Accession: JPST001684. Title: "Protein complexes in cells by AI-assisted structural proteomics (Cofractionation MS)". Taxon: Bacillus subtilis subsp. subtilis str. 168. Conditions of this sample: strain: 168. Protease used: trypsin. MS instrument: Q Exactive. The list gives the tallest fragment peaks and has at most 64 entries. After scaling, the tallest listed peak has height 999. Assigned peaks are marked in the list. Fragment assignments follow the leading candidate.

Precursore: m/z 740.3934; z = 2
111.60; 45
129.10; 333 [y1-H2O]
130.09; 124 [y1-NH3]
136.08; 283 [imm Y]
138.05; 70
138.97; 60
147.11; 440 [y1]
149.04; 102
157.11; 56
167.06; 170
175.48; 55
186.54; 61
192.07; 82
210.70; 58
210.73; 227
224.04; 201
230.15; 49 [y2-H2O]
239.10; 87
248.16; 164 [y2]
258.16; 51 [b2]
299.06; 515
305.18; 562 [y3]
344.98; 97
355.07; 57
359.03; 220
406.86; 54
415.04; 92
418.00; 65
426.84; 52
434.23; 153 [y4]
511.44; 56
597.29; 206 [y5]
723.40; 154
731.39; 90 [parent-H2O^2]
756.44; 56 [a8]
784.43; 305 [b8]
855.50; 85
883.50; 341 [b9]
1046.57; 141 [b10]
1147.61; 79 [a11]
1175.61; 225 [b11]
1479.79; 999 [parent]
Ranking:
1. RTPASTAVVYEGTK	confident
Chemical formula: C64H106N18O22
Explained intensity: 63%
Bond coverage: 7 of 13
Protein: Surfactin synthase subunit 2 (srfAB, Q04747)
Location: 477-490